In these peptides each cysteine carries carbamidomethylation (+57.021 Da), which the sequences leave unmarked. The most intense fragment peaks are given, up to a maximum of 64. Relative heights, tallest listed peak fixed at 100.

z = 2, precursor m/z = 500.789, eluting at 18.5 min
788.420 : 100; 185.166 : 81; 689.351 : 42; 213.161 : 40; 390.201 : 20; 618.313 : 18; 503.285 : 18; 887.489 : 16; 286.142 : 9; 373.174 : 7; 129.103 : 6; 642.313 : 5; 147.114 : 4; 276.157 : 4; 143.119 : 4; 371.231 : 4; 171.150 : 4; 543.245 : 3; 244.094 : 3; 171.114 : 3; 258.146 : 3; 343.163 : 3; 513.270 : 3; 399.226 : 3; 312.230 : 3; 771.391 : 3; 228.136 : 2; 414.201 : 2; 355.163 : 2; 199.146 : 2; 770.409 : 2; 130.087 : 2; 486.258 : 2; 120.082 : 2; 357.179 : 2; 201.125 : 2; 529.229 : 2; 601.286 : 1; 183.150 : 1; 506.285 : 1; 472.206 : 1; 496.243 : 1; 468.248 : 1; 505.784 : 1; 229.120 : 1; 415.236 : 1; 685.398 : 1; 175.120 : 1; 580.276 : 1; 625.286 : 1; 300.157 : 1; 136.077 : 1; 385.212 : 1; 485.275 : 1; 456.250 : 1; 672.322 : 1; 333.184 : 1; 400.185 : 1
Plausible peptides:
1. IVVADINEK [high]
Molecular formula: C44H77N11O15
Calculated mass: 999.5601 Da
Matched intensity: 92%
Bond coverage: 8 of 8
Measured neutral mass: 999.563 Da
Ions assigned: 129.103: y1-H2O | 130.087: y1-NH3 | 143.119: int. VA-CO | 147.114: y1 | 171.114: int. VA | 171.150: int. VV-CO | 185.166: a2 | 199.146: int. VV | 201.125: int. DI-CO | 213.161: b2 | 228.136: int. IN | 229.120: int. DI | 244.094: int. NE | 258.146: y2-H2O | 276.157: y2 | 286.142: int. VAD | 300.157: int. ADI | 312.230: b3 | 343.163: int. DIN | 357.179: int. INE | 373.174: y3-NH3 | 385.212: int. VVAD | 390.201: y3 | 399.226: int. VADI | 414.201: int. ADIN | 472.206: int. DINE | 485.275: y4-H2O | 486.258: y4-NH3 | 503.285: y4 | 601.286: y5-NH3 | 618.313: y5 | 672.322: y6-NH3 | 689.351: y6 | 770.409: y7-H2O | 771.391: y7-NH3 | 788.420: y7 | 887.489: y8

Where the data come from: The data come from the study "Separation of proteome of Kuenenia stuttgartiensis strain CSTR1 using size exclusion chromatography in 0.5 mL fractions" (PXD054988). The origin of the sample is Candidatus Kuenenia stuttgartensis. Sample conditions: run type: fraction series; strain: CSTR1; material: cell extract; extract: size exclusion fraction F3 (0.5 mL); fraction: F3. The digestion used trypsin. Measured on Orbitrap Fusion (HCD).